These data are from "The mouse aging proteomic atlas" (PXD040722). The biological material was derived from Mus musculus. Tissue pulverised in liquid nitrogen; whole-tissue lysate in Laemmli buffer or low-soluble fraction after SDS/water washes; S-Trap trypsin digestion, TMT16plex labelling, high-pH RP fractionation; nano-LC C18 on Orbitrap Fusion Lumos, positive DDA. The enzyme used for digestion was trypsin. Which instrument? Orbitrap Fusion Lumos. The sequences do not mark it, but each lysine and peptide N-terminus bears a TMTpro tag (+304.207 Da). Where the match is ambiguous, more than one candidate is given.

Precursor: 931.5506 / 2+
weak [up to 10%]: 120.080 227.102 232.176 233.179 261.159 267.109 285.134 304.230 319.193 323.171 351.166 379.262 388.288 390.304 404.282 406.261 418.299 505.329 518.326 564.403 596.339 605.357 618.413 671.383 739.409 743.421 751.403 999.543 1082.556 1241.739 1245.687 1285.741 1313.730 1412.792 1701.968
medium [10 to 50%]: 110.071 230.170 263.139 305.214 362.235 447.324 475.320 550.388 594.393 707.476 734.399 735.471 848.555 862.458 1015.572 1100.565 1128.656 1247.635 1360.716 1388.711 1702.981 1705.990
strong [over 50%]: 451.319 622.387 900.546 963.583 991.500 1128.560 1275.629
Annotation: whole tag = 305.214, b1 = 406.261, y1 = 451.319, b2 = 505.329, y2 = 550.388, b3 = 618.413, b5 = 999.543
Suggested sequence: TVIYW(diox)LAEVK
Assignment confidence: tentative, 40%
Competing matches: anything else (tentative, 60%)
Measured neutral mass: 1861.087 Da